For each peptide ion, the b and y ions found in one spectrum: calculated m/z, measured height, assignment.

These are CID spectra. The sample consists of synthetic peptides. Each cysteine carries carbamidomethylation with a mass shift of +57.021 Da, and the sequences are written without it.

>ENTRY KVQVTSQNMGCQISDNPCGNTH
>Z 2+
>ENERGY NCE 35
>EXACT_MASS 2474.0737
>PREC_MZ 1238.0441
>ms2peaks
356.229,1 b3;
371.167,2 y3;
428.189,8 y4;
455.298,4 b4;
556.345,5 b5;
588.219,12 y5;
617.289,1 b11++;
643.377,4 b6;
681.319,1 b12++;
685.272,69 y6;
701.777,1 y12++;
730.288,1 y13++;
771.436,10 b7;
781.377,12 b14++;
799.315,80 y7;
838.890,1 b15++;
885.479,11 b8;
914.342,20 y8;
916.859,1 y16++;
944.438,1 b17++;
960.375,1 y17++;
1001.374,90 y9;
1010.899,2 y18++;
1016.519,29 b9;
1024.453,1 b18++;
1060.433,2 y19++;
1073.541,8 b10;
1109.986,4 b20++;
1114.458,24 y10;
1124.462,9 y20++;
1160.509,13 b21++;
1173.997,11 y21++;
1242.517,1 y11;
1361.630,18 b12;
1402.547,9 y12;
1459.569,45 y13;
1474.714,74 b13;
1561.746,17 b14;
1590.609,21 y14;
1676.773,100 b15;
1704.652,23 y15;
1790.816,52 b16;
1832.711,2 y16;
1887.869,3 b17;
1919.743,17 y17

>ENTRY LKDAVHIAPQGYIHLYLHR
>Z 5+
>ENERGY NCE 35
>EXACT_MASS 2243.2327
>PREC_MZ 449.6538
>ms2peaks
156.593,1 y2++;
175.119,2 y1;
179.110,1 b3++;
213.135,1 y3++;
222.131,1 b6+++;
234.475,1 y5+++;
242.186,2 b2;
259.825,1 b7+++;
264.163,1 b5++;
280.161,4 y6+++;
283.504,1 b8+++;
312.178,3 y2;
315.855,2 b9+++;
317.856,3 y7+++;
332.692,6 b6++;
351.208,3 y5++;
357.213,1 b3;
358.542,13 b10+++;
372.210,7 y8+++;
377.549,3 b11+++;
389.235,6 b7++;
391.217,7 y9+++;
419.738,20 y6++;
424.753,22 b8++;
425.262,14 y3;
428.250,3 b4;
431.903,7 b12+++;
466.254,11 y11+++;
469.598,1 b13+++;
473.279,11 b9++;
476.280,25 y7++;
489.933,3 y12+++;
515.284,2 b14+++;
527.319,4 b5;
527.628,4 y13+++;
537.309,8 b10++;
552.979,2 b15+++;
557.811,20 y8++;
565.819,18 b11++;
573.314,3 y14+++;
586.322,100 y9++;
588.325,8 y4;
607.333,6 b16+++;
647.351,5 b12++;
650.352,2 y10++;
664.378,3 b6;
668.359,1 y17+++;
690.714,1 b18+++;
698.878,1 y11++;
701.409,3 y5;
703.893,1 b13++;
711.057,1 y18+++;
734.396,1 y12++;
772.423,1 b14++;
777.462,1 b7;
790.938,1 y13++;
828.965,1 b15++;
838.468,1 y6;
848.499,5 b8;
859.468,1 y14++;
951.552,1 y7;
1035.568,1 b18++;
1114.616,1 y8

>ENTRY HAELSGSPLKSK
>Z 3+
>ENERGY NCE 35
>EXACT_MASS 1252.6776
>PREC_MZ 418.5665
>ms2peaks
147.113,1 y1;
169.577,1 b3++;
209.103,8 b2;
226.119,1 b4++;
234.145,5 y2;
238.166,1 y4++;
269.635,10 b5++;
286.692,100 y5++;
298.145,2 b6++;
330.208,17 y6++;
338.146,8 b3;
341.661,17 b7++;
358.719,10 y7++;
362.240,8 y3;
390.188,6 b8++;
402.235,9 y8++;
446.730,1 b9++;
451.230,18 b4;
458.777,6 y9++;
475.324,13 y4;
510.777,2 b10++;
523.298,9 y10++;
538.262,14 b5;
554.293,23 b11++;
558.817,23 y11++;
572.377,95 y5;
595.283,52 b6;
659.409,4 y6;
682.315,31 b7;
716.430,10 y7;
803.462,1 y8;
892.452,3 b9;
1020.547,1 b10

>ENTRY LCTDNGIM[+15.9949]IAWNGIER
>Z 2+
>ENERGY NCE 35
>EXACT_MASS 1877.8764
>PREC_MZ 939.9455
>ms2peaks
274.122,2 b2;
304.162,6 y2;
375.170,2 b3;
417.246,4 y3;
474.267,21 y4;
490.197,7 b4;
553.277,3 y9++;
588.310,45 y5;
604.240,6 b5;
638.329,3 y11++;
661.261,4 b6;
695.351,12 y12++;
752.864,4 y13++;
774.345,90 b7;
774.389,90 y6;
803.388,36 y14++;
845.426,100 y7;
883.403,8 y15++;
921.380,47 b8;
958.510,40 y8;
1034.464,32 b9;
1105.502,82 b10;
1105.546,82 y9;
1218.630,9 y10;
1275.651,32 y11;
1291.581,13 b11;
1389.694,18 y12;
1405.624,7 b12;
1462.645,2 b13;
1504.721,10 y13;
1575.729,6 b14;
1605.769,8 y14;
1704.772,8 b15

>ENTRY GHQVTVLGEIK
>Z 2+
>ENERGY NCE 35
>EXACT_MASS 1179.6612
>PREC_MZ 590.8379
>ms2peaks
195.088,37 b2;
260.197,15 y2;
262.135,1 b5++;
280.176,1 y5++;
323.146,37 b3;
329.710,1 y6++;
368.211,1 b7++;
380.234,2 y7++;
389.239,4 y3;
396.722,1 b8++;
422.215,20 b4;
429.768,1 y8++;
446.261,18 y4;
461.243,2 b9++;
493.798,1 y9++;
517.785,2 b10++;
523.262,6 b5;
559.345,17 y5;
562.327,11 y10++;
622.331,8 b6;
658.413,13 y6;
735.415,14 b7;
759.461,52 y7;
792.436,4 b8;
858.529,63 y8;
921.479,22 b9;
986.588,100 y9;
1034.563,9 b10

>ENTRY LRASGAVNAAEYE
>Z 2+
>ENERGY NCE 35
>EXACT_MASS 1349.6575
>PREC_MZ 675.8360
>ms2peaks
270.192,3 b2;
278.664,1 b6++;
311.124,46 y2;
328.198,1 b7++;
341.230,3 b3;
385.219,2 b8++;
420.738,4 b9++;
428.262,3 b4;
440.166,7 y3;
456.257,5 b10++;
485.283,4 b5;
511.203,14 y4;
520.778,25 b11++;
556.320,10 b6;
582.241,9 y5;
602.309,53 b12++;
619.294,2 y12++;
655.389,27 b7;
696.284,11 y6;
769.432,15 b8;
795.352,6 y7;
840.469,27 b9;
866.389,1 y8;
911.506,42 b10;
923.411,2 y9;
1010.443,2 y10;
1040.548,100 b11;
1081.480,3 y11;
1203.612,6 b12;
1237.581,1 y12

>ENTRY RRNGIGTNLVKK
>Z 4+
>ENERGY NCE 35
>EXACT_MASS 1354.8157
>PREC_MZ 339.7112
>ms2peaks
125.430,1 y3+++;
138.108,1 y2++;
143.089,1 b3+++;
147.113,6 y1;
157.108,1 b2++;
162.096,1 b4+++;
163.125,1 y4+++;
187.642,3 y3++;
199.791,1 b5+++;
201.139,1 y5+++;
214.130,1 b3++;
242.641,1 b4++;
244.184,6 y4++;
252.481,1 b7+++;
253.829,1 y7+++;
275.208,15 y2;
290.495,1 b8+++;
291.524,1 y8+++;
299.183,5 b5++;
301.205,3 y5++;
310.531,2 y9+++;
313.210,6 b2;
327.693,14 b6++;
328.190,14 b9+++;
348.545,1 y10+++;
351.729,1 y6++;
361.212,1 b10+++;
374.276,33 y3;
378.217,21 b7++;
380.240,3 y7++;
427.252,13 b3;
435.239,100 b8++;
436.782,3 y8++;
465.293,1 y9++;
484.274,1 b4;
487.360,8 y4;
491.781,36 b9++;
522.314,1 y10++;
541.315,7 b10++;
597.358,1 b5;
601.403,1 y5;
605.362,1 b11++;
759.472,1 y7

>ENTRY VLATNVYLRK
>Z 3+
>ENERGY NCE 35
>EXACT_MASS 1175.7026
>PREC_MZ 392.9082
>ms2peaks
208.653,1 y3++;
213.160,56 b2;
284.197,2 b3;
303.214,1 y2;
339.719,1 y5++;
396.740,1 y6++;
416.298,3 y3;
482.782,100 y8++;
499.287,2 b5;
515.806,1 b9++;
539.324,72 y9++;
579.361,5 y4;
598.356,1 b6;
678.430,1 y5;
761.419,1 b7;
792.473,1 y6;
874.503,1 b8;
893.520,1 y7

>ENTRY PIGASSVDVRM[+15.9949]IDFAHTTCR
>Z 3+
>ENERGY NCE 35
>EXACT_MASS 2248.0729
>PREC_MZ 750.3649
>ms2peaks
211.144,1 b2;
218.602,1 y3++;
268.166,11 b3;
269.126,5 y4++;
335.150,2 y2;
337.656,8 y5++;
339.203,14 b4;
373.174,12 y6++;
426.235,8 b5;
436.197,12 y3;
446.708,16 y7++;
491.769,9 b10++;
504.222,6 y8++;
513.267,4 b6;
537.245,17 y4;
560.764,10 y9++;
565.287,12 b11++;
612.335,12 b7;
621.829,25 b12++;
634.282,11 y10++;
674.304,23 y5;
679.343,31 b13++;
712.332,22 y11++;
727.362,54 b8;
745.341,7 y6;
761.866,100 y12++;
788.395,9 b15++;
819.380,14 y13++;
826.430,4 b9;
856.925,21 b16++;
868.914,9 y14++;
892.409,34 y7;
907.449,6 b17++;
912.430,25 y15++;
955.946,57 y16++;
957.973,15 b18++;
1007.436,12 y8;
1037.988,2 b19++;
1120.520,3 y9;
1129.567,23 b11;
1267.556,2 y10;
1357.678,11 b13;
1504.746,1 b14;
1522.725,1 y12